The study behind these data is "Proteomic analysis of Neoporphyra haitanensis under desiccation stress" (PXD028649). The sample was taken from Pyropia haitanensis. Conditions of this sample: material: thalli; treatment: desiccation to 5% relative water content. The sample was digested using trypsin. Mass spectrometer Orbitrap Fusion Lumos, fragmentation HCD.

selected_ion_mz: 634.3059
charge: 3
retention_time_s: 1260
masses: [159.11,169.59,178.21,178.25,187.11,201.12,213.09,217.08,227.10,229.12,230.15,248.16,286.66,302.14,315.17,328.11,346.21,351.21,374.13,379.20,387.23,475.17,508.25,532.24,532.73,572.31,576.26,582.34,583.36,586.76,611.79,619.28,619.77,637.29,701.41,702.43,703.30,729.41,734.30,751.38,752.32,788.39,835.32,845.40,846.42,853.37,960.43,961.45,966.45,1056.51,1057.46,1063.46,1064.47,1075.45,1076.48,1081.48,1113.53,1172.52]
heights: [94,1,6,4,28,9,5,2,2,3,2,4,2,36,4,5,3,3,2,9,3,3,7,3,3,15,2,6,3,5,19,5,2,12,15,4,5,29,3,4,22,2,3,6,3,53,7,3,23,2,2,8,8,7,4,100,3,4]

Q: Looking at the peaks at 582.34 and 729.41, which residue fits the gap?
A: That is a gap of 147.07, so it matches phenylalanine (F) (residue mass 147.07).

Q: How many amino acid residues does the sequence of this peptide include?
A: 18 residues in total.

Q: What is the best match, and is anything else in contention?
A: TGRPLGFPDDGSEPEAQK [confident]

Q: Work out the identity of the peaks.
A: y4-H2O^2 229.12, y5^2 286.66, b3 315.17, y3 346.21, y5 572.31, b6 582.34, y11^2 586.76, b7 729.41, y8 845.40, y9 960.43, b10 1056.51, y10-H2O 1057.46, y10 1075.45, b11 1113.53, y11 1172.52

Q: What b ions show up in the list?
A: b3, b6, b7, b10 and b11.

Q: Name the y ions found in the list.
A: y3, y5, y8, y9, y10 and y11.